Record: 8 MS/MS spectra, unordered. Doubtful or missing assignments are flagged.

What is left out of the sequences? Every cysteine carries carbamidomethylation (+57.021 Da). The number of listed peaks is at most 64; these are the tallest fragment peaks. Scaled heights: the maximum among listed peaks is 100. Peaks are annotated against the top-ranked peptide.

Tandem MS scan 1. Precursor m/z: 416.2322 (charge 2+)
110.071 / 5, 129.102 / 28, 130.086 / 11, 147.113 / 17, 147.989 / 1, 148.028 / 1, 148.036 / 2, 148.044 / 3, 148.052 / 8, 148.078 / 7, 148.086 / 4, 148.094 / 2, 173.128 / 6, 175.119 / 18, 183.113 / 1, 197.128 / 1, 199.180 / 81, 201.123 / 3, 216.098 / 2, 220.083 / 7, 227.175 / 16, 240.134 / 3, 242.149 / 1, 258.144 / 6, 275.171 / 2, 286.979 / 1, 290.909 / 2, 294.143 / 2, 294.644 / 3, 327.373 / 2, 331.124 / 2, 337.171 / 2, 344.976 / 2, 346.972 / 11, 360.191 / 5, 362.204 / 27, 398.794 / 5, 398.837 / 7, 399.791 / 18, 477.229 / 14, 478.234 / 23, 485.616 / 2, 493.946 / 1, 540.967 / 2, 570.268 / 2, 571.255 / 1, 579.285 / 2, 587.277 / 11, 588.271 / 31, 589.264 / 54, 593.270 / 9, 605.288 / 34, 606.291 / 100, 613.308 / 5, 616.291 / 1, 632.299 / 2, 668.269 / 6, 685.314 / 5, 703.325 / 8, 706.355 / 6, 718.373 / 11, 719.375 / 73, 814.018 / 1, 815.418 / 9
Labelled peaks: [(147.113, "y1 +K"), (275.171, "y2 +Q"), (362.204, "y3 +S"), (477.229, "y4 +D"), (605.288, "y5 +Q"), (718.373, "y6 +L"), (227.175, "b2 +LL"), (129.102, "y1-18"), (130.086, "y1-17"), (258.144, "y2-17"), (587.277, "y5-18"), (294.143, "y5-18(2+)"), (199.180, "a2"), (331.124, "internal QDS")]
Candidate: LLQDSQK
Assignment confidence: 95%
Close rivals: -
Elemental formula: C35H62N10O13; Bonds covered: 6 of 6; Observed mass: 830.450 Da

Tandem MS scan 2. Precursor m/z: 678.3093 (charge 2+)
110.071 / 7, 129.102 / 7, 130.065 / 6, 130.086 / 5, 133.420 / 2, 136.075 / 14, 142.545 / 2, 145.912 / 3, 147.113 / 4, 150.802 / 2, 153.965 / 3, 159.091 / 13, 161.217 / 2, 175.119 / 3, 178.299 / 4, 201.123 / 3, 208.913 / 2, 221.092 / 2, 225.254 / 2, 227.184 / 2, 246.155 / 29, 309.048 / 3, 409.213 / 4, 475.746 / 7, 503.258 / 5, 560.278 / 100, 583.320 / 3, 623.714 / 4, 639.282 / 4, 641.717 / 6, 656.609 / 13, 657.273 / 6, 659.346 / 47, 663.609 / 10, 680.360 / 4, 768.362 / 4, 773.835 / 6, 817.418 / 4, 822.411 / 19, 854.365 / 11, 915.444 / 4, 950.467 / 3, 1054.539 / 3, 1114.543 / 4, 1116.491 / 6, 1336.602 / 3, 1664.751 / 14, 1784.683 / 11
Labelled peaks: none
Candidate: unidentified
Observed mass: 1354.604 Da

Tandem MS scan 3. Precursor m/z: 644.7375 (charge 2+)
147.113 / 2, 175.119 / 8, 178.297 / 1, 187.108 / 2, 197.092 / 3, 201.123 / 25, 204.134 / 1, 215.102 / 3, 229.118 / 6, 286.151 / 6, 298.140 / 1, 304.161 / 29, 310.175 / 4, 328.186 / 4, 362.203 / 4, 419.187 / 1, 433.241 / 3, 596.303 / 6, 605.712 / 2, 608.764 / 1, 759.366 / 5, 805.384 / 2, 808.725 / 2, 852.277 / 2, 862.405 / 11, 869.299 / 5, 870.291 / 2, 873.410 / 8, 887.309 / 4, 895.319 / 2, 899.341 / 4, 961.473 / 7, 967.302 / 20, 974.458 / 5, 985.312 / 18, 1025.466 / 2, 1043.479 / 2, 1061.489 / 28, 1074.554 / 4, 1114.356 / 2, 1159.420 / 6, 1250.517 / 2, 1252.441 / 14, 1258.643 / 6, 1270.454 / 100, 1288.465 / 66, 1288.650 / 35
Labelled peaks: none
Candidate: not identified
Observed mass: 1287.460 Da

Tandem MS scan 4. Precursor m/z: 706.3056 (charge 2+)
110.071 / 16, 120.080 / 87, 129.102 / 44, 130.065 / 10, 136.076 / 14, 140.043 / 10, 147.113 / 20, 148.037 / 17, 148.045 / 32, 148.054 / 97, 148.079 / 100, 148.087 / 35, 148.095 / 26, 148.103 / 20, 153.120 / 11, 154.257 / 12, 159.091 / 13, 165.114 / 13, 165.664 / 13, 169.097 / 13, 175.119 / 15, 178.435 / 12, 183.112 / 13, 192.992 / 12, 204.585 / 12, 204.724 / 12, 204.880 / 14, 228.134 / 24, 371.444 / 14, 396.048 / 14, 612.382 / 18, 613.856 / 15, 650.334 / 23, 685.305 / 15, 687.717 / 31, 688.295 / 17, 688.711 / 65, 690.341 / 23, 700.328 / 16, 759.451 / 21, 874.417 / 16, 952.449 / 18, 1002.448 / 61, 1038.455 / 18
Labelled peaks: none
Candidate: unassigned
Observed mass: 1410.597 Da

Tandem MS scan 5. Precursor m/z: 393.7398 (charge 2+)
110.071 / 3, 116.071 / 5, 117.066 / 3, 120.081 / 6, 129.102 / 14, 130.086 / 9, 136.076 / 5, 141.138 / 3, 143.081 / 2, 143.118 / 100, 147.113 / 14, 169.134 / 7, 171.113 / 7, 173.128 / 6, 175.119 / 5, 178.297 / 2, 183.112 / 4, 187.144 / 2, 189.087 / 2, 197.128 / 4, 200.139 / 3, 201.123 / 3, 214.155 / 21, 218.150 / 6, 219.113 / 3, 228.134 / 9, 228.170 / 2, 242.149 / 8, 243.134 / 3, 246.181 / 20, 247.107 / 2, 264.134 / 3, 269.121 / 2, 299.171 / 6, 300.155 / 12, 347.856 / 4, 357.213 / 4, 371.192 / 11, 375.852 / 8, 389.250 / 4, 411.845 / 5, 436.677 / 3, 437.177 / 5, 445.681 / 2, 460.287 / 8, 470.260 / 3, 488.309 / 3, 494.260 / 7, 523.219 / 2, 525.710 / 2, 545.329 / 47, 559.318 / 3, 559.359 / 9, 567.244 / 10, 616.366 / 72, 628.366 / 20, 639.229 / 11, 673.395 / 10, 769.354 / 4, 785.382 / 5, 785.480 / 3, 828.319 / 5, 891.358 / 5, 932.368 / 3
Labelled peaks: [(147.113, "y1 +K"), (246.181, "y2 +V"), (545.329, "y5 +EVA"), (616.366, "y6 +A"), (171.113, "b2 +GL"), (242.149, "b3 +A"), (371.192, "b4 +E"), (470.260, "b5 +V"), (129.102, "y1-18"), (130.086, "y1-17"), (228.170, "y2-18"), (143.118, "a2"), (214.155, "a3"), (300.155, "internal AEV")]
Candidate: GLAEVAVK
Assignment confidence: 80%
Close rivals: -
Observed mass: 785.465 Da

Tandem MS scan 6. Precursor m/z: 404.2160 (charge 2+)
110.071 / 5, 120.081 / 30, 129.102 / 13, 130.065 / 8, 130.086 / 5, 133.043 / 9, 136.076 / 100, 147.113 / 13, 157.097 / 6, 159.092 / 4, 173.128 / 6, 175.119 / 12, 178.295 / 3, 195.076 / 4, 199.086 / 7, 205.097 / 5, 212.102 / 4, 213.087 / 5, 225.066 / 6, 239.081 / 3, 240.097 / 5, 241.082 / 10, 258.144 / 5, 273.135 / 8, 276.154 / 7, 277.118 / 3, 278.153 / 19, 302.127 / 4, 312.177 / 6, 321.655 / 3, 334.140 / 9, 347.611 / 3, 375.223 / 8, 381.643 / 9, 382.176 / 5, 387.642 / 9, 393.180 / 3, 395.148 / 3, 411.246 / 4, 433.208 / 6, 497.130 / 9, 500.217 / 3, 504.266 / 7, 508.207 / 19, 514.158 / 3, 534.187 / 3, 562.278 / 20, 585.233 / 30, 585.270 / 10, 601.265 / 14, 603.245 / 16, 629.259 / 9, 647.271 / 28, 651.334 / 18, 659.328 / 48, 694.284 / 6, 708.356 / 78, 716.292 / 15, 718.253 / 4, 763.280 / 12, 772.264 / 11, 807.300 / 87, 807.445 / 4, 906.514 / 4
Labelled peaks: [(147.113, "y1 +K"), (276.154, "y2 +E"), (375.223, "y3 +V"), (504.266, "y4 +E"), (651.334, "y5 +F"), (708.356, "y6 +G"), (157.097, "b2 +VG"), (433.208, "b4 +FE"), (130.086, "y1-17"), (258.144, "y2-18"), (129.102, "a2"), (334.140, "internal GFE"), (120.081, "imm. F")]
Candidate: VGFEVEK
Assignment confidence: 95%
Close rivals: -
Elemental formula: C37H58N8O12; Bonds covered: 6 of 6; Observed mass: 806.417 Da

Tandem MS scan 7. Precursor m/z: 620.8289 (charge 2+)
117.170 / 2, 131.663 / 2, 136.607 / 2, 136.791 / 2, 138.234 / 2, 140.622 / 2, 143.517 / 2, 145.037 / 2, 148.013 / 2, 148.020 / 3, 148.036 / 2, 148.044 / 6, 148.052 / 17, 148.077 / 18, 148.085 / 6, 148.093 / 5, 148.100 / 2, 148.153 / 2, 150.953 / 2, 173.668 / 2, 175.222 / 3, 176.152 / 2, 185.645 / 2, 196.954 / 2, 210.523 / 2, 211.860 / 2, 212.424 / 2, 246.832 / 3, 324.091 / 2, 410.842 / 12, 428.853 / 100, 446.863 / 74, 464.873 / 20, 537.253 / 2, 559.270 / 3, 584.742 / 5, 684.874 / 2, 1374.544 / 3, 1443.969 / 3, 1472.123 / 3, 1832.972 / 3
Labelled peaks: none
Candidate: no confident match
Observed mass: 1239.643 Da

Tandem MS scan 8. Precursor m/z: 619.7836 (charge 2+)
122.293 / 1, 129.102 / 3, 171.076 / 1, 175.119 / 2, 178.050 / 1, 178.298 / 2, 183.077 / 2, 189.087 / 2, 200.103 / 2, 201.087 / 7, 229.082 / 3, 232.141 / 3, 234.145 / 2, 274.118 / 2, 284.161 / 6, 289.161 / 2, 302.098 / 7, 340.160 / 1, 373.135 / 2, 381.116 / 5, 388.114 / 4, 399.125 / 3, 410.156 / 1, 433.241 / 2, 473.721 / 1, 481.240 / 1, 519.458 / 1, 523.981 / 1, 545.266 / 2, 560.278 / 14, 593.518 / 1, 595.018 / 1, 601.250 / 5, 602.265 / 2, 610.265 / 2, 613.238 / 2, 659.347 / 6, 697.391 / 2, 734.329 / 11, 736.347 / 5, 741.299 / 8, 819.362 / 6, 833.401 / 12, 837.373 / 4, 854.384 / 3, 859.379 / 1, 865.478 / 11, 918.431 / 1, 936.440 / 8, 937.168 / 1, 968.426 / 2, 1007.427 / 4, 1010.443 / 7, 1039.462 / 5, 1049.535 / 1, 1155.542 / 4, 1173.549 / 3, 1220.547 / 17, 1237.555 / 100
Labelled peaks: [(175.119, "y1 +R"), (613.238, "y4 +DCY"), (741.299, "y5 +Q"), (854.384, "y6 +L"), (968.426, "y7 +N"), (1039.462, "y8 +A"), (200.103, "b2 +QA"), (183.077, "b2-17"), (481.240, "b5-17")]
Candidate: QAANLQDCYR
Assignment confidence: 90%
Close rivals: -
Elemental formula: C50H79N17O18S; Bonds covered: 6 of 9; Observed mass: 1237.553 Da

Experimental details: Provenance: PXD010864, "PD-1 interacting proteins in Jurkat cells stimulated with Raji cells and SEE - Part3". Taxon: Homo sapiens. Cleavage enzyme: trypsin. The spectra were recorded on Orbitrap Fusion Lumos. Fragment m/z values are singly charged equivalents where a charge could be assigned, and as recorded otherwise.